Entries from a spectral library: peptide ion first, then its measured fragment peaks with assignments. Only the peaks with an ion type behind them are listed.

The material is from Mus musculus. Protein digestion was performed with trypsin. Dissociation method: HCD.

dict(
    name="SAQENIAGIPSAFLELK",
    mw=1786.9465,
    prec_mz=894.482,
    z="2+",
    productMz=[159.076, 258.108, 260.197, 287.135, 372.151, 403.196, 416.178, 502.324, 512.210, 513.193, 516.283, 530.221, 625.294, 626.274, 643.303, 645.324, 649.391, 720.429, 771.361, 904.514, 1074.618, 1145.656, 1258.741, 1372.784, 1501.822],
    rel_int=[7, 11, 7, 11, 8, 7, 8, 9, 5, 11, 6, 11, 9, 8, 16, 18, 9, 5, 5, 100, 45, 68, 12, 11, 7],
    assignment=["b2", "internal-QE", "y2", "b3", "internal-QEN", "internal-PSAF", "b4", "y4", "b5-18", "b5-17", "internal-PSAFL", "b5", "b6-18", "b6-17", "b6", "internal-PSAFLE", "y5", "y6", "b8", "y8", "y10", "y11", "y12", "y13", "y14"]
)
Probability: 0.99

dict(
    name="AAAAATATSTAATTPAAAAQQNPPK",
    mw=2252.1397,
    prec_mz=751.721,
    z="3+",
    productMz=[141.102, 143.082, 169.097, 214.119, 240.134, 244.165, 257.161, 285.156, 311.171, 328.198, 341.218, 356.193, 439.230, 455.261, 457.240, 510.267, 528.277, 546.793, 583.320, 611.314, 629.327, 694.352, 711.381, 782.416, 799.395, 853.454, 870.432, 888.444, 924.489, 941.471, 959.480, 995.526, 1075.553, 1092.579, 1143.568, 1193.626, 1294.673, 1365.714],
    rel_int=[4, 13, 17, 30, 16, 10, 8, 26, 12, 7, 45, 14, 14, 10, 8, 12, 4, 35, 7, 7, 4, 4, 10, 26, 8, 23, 9, 4, 27, 4, 5, 14, 5, 100, 4, 10, 7, 5],
    assignment=["internal-PA-28", "b2", "internal-PA", "b3", "internal-PAA", "y2", "a4", "b4", "internal-PAAA", "a5", "y3", "b5", "b6-18", "y4", "b6", "b7-18", "b7", "y11(2+)", "y5", "b8-18", "b8", "y6-17", "y6", "y7", "b10-18", "y8", "b11-18", "b11", "y9", "b12-18", "b12", "y10", "y11-17", "y11", "b14-18", "y12", "y13", "y14"]
)
Probability: 0.99

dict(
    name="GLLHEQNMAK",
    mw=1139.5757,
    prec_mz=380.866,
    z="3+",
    productMz=[84.045, 84.081, 86.097, 102.056, 104.053, 110.072, 129.102, 130.087, 143.118, 147.113, 171.113, 201.124, 218.150, 223.155, 251.150, 349.190, 420.687, 429.201, 463.232, 477.230, 485.743, 703.309, 720.335],
    rel_int=[7, 17, 100, 7, 10, 22, 25, 15, 64, 31, 8, 3, 10, 7, 23, 4, 3, 32, 3, 3, 17, 3, 15],
    assignment=["immonium E-18", "immonium K-17", "immonium L/I", "immonium E", "immonium M", "immonium H", "y1-18", "y1-17", "a2", "y1", "b2", "y2-17", "y2", "internal-LH-28", "internal-LH", "y3", "y7-17(2+)", "y7(2+)", "y4", "y8-17(2+)", "y8(2+)", "y6-17", "y6"]
)
Probability: 0.99